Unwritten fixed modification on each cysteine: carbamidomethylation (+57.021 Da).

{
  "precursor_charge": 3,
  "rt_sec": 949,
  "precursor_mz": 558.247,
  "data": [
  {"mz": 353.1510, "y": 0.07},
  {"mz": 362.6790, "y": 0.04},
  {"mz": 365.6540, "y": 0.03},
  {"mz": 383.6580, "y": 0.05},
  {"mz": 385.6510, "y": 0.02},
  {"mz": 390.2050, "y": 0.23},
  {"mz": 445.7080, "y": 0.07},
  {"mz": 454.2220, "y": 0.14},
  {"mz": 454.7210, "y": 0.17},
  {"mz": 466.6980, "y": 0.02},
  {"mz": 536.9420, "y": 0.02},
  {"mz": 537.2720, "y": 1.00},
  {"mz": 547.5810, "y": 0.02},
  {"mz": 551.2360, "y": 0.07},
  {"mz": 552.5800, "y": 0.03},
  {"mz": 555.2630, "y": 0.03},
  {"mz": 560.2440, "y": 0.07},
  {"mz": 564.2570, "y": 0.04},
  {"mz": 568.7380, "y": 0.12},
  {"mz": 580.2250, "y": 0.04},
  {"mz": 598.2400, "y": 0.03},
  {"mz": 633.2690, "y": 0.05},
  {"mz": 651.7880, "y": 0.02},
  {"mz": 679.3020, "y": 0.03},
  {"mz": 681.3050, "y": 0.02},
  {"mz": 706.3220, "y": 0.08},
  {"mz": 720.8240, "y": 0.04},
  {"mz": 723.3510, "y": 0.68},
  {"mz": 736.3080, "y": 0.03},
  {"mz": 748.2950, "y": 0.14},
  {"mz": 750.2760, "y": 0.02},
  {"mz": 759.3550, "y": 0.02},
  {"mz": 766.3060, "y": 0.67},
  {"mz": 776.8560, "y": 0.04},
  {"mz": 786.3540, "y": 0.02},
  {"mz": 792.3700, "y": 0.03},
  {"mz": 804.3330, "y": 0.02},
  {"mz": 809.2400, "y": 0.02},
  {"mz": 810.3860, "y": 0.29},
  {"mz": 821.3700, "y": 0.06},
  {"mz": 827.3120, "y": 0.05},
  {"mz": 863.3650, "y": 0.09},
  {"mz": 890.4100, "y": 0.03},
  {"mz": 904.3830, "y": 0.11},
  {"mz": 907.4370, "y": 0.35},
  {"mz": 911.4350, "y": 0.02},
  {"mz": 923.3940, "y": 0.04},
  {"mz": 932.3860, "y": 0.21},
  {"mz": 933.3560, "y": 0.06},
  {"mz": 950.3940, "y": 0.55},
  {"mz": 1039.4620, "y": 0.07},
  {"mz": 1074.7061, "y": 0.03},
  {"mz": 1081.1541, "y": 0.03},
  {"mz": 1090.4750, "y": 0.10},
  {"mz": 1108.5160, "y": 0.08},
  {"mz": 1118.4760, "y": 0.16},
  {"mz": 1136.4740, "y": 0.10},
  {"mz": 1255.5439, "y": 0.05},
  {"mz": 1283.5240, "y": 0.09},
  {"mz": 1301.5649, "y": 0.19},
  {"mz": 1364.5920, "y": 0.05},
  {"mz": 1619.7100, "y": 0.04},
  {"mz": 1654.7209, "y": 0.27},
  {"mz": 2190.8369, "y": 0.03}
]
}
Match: SQHPNSDPSWFSQR
Estimated confidence: 99%
Molecular formula: C72H101N23O24 | Monoisotopic mass: 1671.7390 Da | Intensity explained: 74% | Backbone bonds with an ion: 7 of 13 | Species: Periconia digitata | Neutral mass: 1671.719 Da | Order taken from the database: S1-H3, P4-N5, S6-D7, S12-R14
Peaks accounted for: 353.1510 -> b3, 383.6580 -> b7(2+), 390.2050 -> y3, 445.7080 -> y7-NH3(2+), 454.2220 -> y7(2+), 466.6980 -> b9-H2O(2+), 537.2720 -> y4, 552.5800 -> prec-NH3(3+), 555.2630 -> y9(2+), 564.2570 -> b5, 568.7380 -> b10(2+), 598.2400 -> int(PNSDPS), 633.2690 -> b6-H2O, 651.7880 -> y11-H2O(2+), 706.3220 -> y5-NH3, 720.8240 -> y12-NH3(2+), 723.3510 -> y5, 748.2950 -> b7-H2O, 766.3060 -> b7, 792.3700 -> y6-H2O, 810.3860 -> y6, 863.3650 -> b8, 890.4100 -> y7-NH3, 907.4370 -> y7, 932.3860 -> b9-H2O, 933.3560 -> b9-NH3, 950.3940 -> b9, 1118.4760 -> b10-H2O, 1136.4740 -> b10, 1255.5439 -> a11, 1283.5240 -> b11

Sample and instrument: Taxon: Periconia digitata. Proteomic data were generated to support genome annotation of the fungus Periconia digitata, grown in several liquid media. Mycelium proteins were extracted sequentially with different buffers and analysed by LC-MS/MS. Sample conditions: strain: Y3 (CNCM I-4278); material: mycelium. Proteins were proteolysed with trypsin. Acquisition was done on timsTOF Pro.